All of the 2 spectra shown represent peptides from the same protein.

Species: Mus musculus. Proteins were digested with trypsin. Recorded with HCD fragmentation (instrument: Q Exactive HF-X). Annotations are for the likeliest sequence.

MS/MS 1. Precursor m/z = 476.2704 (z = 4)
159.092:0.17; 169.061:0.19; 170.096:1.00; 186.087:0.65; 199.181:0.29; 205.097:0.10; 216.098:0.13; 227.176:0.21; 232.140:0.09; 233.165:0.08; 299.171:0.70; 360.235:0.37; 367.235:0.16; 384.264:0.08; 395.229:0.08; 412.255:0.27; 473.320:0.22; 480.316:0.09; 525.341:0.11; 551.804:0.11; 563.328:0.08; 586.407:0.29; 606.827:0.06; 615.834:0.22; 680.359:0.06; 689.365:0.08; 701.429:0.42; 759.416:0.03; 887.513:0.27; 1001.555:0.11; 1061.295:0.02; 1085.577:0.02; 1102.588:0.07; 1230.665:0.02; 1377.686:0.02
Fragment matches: 159.092 [Imm-W], 169.061 [b2-NH3], 186.087 [b2], 199.181 [int LL-CO], 205.097 [int FG], 216.098 [int TN], 227.176 [int LL], 299.171 [b3], 360.235 [y3], 395.229 [b4-NH3], 412.255 [b4], 473.320 [y4], 525.341 [b5], 551.804 [y9++], 586.407 [y5], 606.827 [y11-H2O++], 615.834 [y11++], 680.359 [y12-H2O++], 689.365 [y12++], 701.429 [y6], 887.513 [y7], 1001.555 [y8], 1085.577 [y9-NH3], 1102.588 [y9], 1230.665 [y11]
Best hit: GQLLIFGATNWDLIGRK, 0.99

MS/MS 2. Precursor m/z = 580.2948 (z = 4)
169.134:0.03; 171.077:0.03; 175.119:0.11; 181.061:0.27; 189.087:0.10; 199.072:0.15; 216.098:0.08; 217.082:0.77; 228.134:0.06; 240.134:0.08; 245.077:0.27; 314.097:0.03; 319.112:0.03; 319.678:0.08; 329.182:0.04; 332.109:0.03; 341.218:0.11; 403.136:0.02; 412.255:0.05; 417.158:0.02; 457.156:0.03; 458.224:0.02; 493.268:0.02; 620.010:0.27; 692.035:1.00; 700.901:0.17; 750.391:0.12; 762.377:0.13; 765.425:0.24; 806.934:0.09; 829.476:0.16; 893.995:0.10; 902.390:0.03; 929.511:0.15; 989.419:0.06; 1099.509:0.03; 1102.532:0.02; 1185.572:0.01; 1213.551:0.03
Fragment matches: 175.119 [y1], 217.082 [a2], 245.077 [b2], 314.097 [b3-H2O], 329.182 [int AEK], 332.109 [b3], 417.158 [int ESEA], 458.224 [int EAEK], 620.010 [y15+++], 692.035 [y17+++], 700.901 [y11++], 762.377 [y6], 765.425 [y12++], 829.476 [y13++], 893.995 [y14++], 929.511 [y15++]
Best hit: DESEAEKEKLQRLPEYTPR, 0.99

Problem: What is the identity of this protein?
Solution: Protein RCC2 (Rcc2, Q8BK67).

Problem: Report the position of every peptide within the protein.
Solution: GQLLIFGATNWDLIGRK (102-118), DESEAEKEKLQRLPEYTPR (500-518).

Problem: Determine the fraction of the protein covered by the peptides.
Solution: They cover 7% of the protein, 36 of its 520 residues.